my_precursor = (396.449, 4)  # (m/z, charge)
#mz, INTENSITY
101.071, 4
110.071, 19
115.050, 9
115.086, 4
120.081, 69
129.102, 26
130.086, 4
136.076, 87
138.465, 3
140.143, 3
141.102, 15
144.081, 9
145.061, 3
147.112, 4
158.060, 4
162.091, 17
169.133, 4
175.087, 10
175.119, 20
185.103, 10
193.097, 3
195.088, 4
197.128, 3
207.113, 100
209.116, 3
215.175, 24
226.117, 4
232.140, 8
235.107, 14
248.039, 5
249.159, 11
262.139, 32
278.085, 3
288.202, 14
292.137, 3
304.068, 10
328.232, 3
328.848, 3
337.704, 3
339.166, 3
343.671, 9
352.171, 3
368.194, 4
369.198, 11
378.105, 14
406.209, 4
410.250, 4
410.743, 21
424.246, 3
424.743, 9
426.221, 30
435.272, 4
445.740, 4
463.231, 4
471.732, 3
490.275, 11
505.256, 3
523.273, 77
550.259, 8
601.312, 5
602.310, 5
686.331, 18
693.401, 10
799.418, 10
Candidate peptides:
1. SFSGYK(gg)IYPGHGR (firm, 99%)
PTMs: a diglycine remnant of ubiquitin on K6 | Calculated mass: 1581.7688 Da | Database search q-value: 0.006 | Protein match: Large ribosomal subunit protein eL24 (RPL24, P83731) | Protein positions: 7-19 | Species: Homo sapiens | Order taken from the database: S1-F2, S3-K6
Peak annotations: 207.113 [a2]; 136.076 [Y immonium]; 523.273 [y5]; 120.081 [F immonium]; 262.139 [y5^2+]; 426.221 [y4]; 175.119 [y1]; 110.071 [H immonium]; 686.331 [y6]; 235.107 [b2]; 369.198 [y3]; 185.103 [y3^2+]; 799.418 [y7]; 343.671 [y6^2+]; 232.140 [y2]; 550.259 [internal SGYK(gg)]; 463.231 [internal GYK(gg)]; 406.209 [internal YK(gg)]; 195.088 [internal GH]; 352.171 [y3-17]; 145.061 [internal SG]; 292.137 [internal PGH]

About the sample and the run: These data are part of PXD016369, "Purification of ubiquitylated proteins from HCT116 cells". The sample originates from Homo sapiens. The sample: strain: HCT116; material: cells; health: colon carcinoma; treatment: untreated; dose: 0 M; time: 0 min; extract: di-Gly peptide enrichment of TUBE-captured ubiquitylated proteins. Proteolysis: trypsin. Spectra from Q Exactive.